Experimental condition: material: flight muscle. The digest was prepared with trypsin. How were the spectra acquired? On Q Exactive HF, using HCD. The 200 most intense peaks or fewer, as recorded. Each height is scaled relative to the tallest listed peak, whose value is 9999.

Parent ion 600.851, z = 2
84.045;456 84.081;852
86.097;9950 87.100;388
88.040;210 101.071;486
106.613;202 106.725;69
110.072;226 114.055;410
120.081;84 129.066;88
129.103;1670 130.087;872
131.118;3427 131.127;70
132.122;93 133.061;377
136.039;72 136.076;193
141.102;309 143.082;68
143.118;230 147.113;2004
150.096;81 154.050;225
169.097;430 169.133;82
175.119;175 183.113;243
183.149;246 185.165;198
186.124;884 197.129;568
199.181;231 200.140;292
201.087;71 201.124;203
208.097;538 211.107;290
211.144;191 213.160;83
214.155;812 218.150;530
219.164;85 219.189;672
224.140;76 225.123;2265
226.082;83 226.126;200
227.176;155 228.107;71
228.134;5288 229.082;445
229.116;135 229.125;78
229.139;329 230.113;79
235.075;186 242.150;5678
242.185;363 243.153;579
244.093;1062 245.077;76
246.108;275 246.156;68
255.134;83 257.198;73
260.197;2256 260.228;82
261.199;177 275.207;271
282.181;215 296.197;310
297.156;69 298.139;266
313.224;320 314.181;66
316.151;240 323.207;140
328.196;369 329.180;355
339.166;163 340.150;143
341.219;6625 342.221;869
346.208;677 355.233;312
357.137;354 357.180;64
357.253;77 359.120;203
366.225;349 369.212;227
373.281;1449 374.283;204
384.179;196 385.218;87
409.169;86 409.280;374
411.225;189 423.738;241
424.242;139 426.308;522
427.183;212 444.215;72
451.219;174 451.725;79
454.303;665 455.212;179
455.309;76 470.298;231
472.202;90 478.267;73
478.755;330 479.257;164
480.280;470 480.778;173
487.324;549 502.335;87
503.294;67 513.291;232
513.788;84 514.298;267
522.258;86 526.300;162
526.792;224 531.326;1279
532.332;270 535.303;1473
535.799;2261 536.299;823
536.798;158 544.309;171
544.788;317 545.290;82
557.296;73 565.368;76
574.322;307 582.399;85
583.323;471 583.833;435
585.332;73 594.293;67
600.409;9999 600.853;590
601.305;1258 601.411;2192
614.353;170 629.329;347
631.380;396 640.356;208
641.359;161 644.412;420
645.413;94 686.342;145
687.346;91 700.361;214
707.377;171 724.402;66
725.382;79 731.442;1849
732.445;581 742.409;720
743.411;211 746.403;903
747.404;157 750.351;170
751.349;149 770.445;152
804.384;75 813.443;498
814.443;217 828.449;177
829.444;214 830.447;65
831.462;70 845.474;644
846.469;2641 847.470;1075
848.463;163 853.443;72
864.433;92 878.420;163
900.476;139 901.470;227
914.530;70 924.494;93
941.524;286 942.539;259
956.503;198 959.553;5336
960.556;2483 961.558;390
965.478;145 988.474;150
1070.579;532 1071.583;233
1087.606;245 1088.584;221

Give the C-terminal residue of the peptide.
K, lysine.

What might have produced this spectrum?
IQLDSLK[+57.0215]QAK [0.90]

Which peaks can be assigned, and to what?
ion	m/z
y1	147.113
y2	218.150
y3	346.208
y4	531.326
y5	644.412
y6	731.442
y6(2+)	366.225
y7	846.469
y7(2+)	423.738
y8	959.553
y8(2+)	480.280
y9	1087.606
y9(2+)	544.309
b2	242.150
b3	355.233
b5	557.296
y1-H2O	129.103
y1-NH3	130.087
y2-H2O	200.140
y2-NH3	201.124
y3-H2O	328.196
y3-NH3	329.180
y4-NH3	514.298
y7-NH3	829.444
y9-NH3	1070.579
y9-H2O(2+)	535.303
y9-NH3(2+)	535.799
b2-H2O	224.140
b2-NH3	225.123
a2	214.155
p(2+)	600.853
internal-LDS-H2O	298.139
internal-K[+57.0215]Q	314.181
internal-LDS	316.151
internal-QLD	357.180
internal-K[+57.0215]QA	385.218
imm Q-NH3	84.045
imm K-NH3	84.081
imm L/I	86.097
imm D	88.040
imm Q	101.071
imm L/I+i	87.100
b2-NH3+i	226.126
b2+i	243.153
y7(2+)+i	424.242
y8(2+)+i	480.778
y4+i	532.332
y9-NH3(2+)+i	536.299
y9-NH3(2+)+2i	536.798
y5+i	645.413
y6+i	732.445
y7-NH3+i	830.447
y7+i	847.470
y8+i	960.556
y8+2i	961.558
y9-NH3+i	1071.583

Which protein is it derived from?
Stretchin-Mlck, isoform R (Strn-Mlck, A1ZA73), residues 662 to 671.

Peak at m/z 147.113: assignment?
m/z 147.113 is y1: the last residue (K), charge 1+.

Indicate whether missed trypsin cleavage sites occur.
Count: 0.

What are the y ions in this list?
y1, y2, y3, y4, y5, y6, y7, y8 and y9.